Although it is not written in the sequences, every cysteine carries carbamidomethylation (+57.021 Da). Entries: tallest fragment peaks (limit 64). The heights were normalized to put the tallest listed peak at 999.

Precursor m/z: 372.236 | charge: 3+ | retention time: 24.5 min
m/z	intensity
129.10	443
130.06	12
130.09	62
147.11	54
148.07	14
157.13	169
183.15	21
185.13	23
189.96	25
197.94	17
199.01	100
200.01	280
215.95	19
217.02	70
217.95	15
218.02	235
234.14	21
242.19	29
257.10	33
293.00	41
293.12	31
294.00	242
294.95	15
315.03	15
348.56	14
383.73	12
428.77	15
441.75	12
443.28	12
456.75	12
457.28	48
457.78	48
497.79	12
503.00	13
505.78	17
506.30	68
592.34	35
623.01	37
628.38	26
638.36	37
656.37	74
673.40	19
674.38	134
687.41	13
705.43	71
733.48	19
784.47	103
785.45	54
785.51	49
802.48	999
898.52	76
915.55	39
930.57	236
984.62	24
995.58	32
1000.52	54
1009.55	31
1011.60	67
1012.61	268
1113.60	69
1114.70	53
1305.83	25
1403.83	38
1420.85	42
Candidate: ALKPIRTTSK
Estimated confidence: 99%
PTMs: none | Calculated monoisotopic mass: 1113.6870 Da | Intensity explained: 49% | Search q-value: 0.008 | From protein: ATP-binding cassette sub-family C member 5 (ABCC5, O15440) | Location: 87-96 | Species: Homo sapiens | Precursor neutral mass: 1113.686 Da | Stretches of unproven order: R6-T8
Peak identities: {"802.48": "y7+", "129.10": "y1-H2O+", "930.57": "y8+", "157.13": "a2+", "784.47": "y7-H2O+", "656.37": "PIRTTS internal", "705.43": "y6+", "130.09": "y1-NH3+", "147.11": "y1+", "785.45": "y7-NH3+", "457.78": "y8-NH3++ isotope", "457.28": "y8-NH3++", "592.34": "y5+", "185.13": "b2+", "234.14": "y2+", "348.56": "y9+++", "687.41": "y6-H2O+"}

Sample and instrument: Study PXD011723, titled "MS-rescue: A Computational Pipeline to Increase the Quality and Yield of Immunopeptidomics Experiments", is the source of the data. Source species: Homo sapiens. Sample details: strain: Jurkat; material: cells; health: T-cell acute lymphoblastic leukemia; treatment: lysis with sodium deoxycholate; dose: 0.25% (w/v); extract: HLA class I immunoprecipitation (W6/32); fraction: pooled even fractions. Protease digestion: not performed. The instrument was Orbitrap Fusion Lumos.